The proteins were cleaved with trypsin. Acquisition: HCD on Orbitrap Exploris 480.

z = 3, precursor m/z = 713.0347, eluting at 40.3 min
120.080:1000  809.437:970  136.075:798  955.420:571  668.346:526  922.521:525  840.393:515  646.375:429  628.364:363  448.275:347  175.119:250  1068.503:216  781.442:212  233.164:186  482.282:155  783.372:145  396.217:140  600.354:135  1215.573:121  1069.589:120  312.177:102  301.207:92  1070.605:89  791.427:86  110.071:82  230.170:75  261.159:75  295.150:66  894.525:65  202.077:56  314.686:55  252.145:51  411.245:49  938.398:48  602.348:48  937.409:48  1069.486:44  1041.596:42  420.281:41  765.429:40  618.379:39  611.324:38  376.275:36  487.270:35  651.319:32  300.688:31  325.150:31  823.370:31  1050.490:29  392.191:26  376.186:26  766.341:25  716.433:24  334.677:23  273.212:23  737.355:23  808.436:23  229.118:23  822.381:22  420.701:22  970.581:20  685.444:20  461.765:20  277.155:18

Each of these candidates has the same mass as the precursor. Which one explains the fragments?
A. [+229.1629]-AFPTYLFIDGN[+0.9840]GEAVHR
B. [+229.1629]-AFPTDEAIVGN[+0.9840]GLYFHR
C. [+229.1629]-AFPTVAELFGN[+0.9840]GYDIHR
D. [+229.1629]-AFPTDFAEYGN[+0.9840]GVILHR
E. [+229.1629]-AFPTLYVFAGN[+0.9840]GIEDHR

Answer A: [+229.1629]-AFPTYLFIDGN[+0.9840]GEAVHR.

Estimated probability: 0.99
Peak labels:
* 110.071 = Imm-H
* 120.080 = Imm-F
* 136.075 = Imm-Y
* 175.119 = y1
* 229.118 = internal-ID
* 230.170 = whole tag
* 233.164 = internal-LF-CO
* 261.159 = internal-LF
* 273.212 = a1
* 277.155 = internal-YL
* 295.150 = y2-NH3
* 301.207 = b1
* 312.177 = y2
* 334.677 = y6++
* 376.186 = internal-FID
* 392.191 = y7++
* 411.245 = y3
* 420.281 = a2
* 420.701 = y8++
* 448.275 = b2
* 482.282 = y4
* 611.324 = y5
* 618.379 = a4
* 628.364 = b4-H2O
* 646.375 = b4
* 651.319 = y6-NH3
* 668.346 = y6
* 737.355 = y13-H2O++
* 766.341 = y7-NH3
* 781.442 = a5
* 783.372 = y7
* 791.427 = b5-H2O
* 809.437 = b5
* 822.381 = y8-H2O
* 823.370 = y8-NH3
* 840.393 = y8
* 894.525 = a6
* 922.521 = b6
* 937.409 = y9-H2O
* 938.398 = y9-NH3
* 955.420 = y9
* 1041.596 = a7
* 1050.490 = y10-H2O
* 1068.503 = y10
* 1069.589 = b7
* 1215.573 = y11